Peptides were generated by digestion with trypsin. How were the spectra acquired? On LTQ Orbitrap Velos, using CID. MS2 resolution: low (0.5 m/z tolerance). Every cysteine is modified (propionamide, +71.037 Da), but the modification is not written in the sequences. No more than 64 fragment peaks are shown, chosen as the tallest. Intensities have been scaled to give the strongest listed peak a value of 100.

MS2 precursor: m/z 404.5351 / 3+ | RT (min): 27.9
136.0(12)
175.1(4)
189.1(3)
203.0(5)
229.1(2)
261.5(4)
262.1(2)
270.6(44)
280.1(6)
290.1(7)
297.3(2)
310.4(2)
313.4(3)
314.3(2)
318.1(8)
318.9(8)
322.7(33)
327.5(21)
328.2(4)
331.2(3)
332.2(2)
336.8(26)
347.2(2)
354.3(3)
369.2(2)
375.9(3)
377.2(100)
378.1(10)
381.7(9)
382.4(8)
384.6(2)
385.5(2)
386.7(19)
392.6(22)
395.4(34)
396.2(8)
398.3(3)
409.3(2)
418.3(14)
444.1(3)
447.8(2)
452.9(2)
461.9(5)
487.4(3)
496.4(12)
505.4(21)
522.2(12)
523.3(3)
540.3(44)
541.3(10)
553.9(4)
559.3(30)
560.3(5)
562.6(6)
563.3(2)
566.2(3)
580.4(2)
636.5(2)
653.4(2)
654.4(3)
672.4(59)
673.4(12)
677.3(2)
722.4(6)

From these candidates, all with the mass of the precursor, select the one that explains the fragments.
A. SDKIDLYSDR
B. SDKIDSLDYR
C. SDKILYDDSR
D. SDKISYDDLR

Selected: A, SDKIDLYSDR. Series b and y, matched ions: 20 for A, 13 for B, 12 for C and 8 for D.

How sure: probable, 85%
Also possible: SDKIDIYSDR [outside chance, 10%]
Peak annotations, assuming the first: {"imm(Y)": 136.0, "b2+": 203.0, "y4++": 270.6, "b5++": 280.1, "y2+": 290.1, "y5++ or b6-H2O++": 327.5, "b3+": 331.2, "b6++": 336.8, "y3+": 377.2, "y3+ 13C": 378.1, "b7++": 418.3, "b8++": 461.9, "y8-H2O++": 496.4, "y8++": 505.4, "y4-H2O+": 522.2, "y4+": 540.3, "b5+": 559.3, "b5+ 13C": 560.3, "y5+": 653.4, "b6-H2O+": 654.4, "b6+": 672.4, "b6+ 13C": 673.4}